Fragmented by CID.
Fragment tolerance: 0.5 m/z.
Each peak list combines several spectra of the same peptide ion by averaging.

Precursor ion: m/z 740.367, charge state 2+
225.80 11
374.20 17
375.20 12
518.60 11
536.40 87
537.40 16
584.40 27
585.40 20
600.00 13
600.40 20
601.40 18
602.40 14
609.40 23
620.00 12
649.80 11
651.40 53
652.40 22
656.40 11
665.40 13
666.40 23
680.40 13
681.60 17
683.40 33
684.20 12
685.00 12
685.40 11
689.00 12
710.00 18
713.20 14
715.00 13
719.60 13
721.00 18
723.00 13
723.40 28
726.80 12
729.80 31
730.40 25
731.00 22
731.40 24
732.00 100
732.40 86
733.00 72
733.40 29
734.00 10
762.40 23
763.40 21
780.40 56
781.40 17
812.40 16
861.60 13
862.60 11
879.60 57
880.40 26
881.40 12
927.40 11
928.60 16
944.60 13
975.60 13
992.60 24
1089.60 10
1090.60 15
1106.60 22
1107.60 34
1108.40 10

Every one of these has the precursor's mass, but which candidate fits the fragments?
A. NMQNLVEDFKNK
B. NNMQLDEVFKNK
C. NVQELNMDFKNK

A

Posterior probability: 0.99
Peak annotations:
- b3, 374.20
- y4, 536.40
- y4 iso1, 537.40
- y5, 651.40
- y5 iso1, 652.40
- y11^2 or b6-NH3, 683.40
- y6-H2O, 762.40
- y6, 780.40
- y6 iso1, 781.40
- b7-NH3, 812.40
- y7, 879.60
- y7 iso1, 880.40
- b8-NH3, 927.40
- b8, 944.60
- y8-NH3, 975.60
- y8, 992.60
- y9-NH3, 1089.60
- y9, 1106.60